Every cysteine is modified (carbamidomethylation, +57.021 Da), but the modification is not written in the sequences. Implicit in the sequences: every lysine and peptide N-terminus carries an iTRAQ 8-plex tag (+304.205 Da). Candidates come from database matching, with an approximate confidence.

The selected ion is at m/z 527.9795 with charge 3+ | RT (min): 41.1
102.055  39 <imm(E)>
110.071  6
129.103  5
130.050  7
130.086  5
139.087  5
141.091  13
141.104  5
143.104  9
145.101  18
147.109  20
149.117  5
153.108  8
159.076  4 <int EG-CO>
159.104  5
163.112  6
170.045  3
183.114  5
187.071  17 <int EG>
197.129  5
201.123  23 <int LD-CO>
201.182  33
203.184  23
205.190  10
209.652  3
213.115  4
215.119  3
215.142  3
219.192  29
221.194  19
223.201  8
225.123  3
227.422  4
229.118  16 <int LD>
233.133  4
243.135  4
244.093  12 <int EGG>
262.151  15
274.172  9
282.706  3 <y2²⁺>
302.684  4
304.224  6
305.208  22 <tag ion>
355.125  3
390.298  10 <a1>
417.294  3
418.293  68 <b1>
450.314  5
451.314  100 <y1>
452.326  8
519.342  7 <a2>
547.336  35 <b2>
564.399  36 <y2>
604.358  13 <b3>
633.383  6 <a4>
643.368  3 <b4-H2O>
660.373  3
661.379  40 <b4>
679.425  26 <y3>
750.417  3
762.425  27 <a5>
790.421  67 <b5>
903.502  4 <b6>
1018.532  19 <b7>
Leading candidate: LEGGELDLK (99%)
Modified residues: only the fixed ones; Precursor mass error: -4.3 ppm; Matched intensity: 64%; Cleavages seen: 8 of 8; Residues the ladder does not order: none

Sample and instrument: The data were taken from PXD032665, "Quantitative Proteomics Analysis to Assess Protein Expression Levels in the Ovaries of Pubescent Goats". The origin of the sample is Capra hircus. The digest was prepared with trypsin. Measurements were performed with Q Exactive HF as the instrument.